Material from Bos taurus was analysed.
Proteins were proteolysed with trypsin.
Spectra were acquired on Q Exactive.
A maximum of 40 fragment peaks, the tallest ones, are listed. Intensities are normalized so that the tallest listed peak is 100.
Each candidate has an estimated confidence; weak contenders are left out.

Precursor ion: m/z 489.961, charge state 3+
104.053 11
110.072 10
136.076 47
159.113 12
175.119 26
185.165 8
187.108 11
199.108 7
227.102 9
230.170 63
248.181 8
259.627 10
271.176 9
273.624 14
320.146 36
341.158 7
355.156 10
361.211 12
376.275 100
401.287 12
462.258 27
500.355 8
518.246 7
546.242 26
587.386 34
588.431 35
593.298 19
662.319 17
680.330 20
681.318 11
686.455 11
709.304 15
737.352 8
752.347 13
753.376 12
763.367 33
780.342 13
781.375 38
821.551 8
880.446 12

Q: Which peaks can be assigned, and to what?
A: y1 376.28 | y3 588.43 | b1 361.21 | b2 462.26 | b3 593.30 | b4 680.33 | b5 781.38 | b6 880.45 | b4-H2O 662.32 | b5-H2O 763.37 | imm(M) 104.05 | intact tag 230.17

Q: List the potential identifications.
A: (+229.16)-MTMSTVVLK(+229.16)
How sure: near certain

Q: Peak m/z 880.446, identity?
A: m/z 880.446 is labelled b6, which refers to the first 6 residues (MTMSTV), charge 1+.

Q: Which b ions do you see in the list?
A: b1, b2, b3, b4, b5 and b6.

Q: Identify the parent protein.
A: Protein AMBP (KIF12, F1MMK9), residues 95 to 103; it is shared, with other genes numbering 1.

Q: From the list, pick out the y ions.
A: y1 and y3.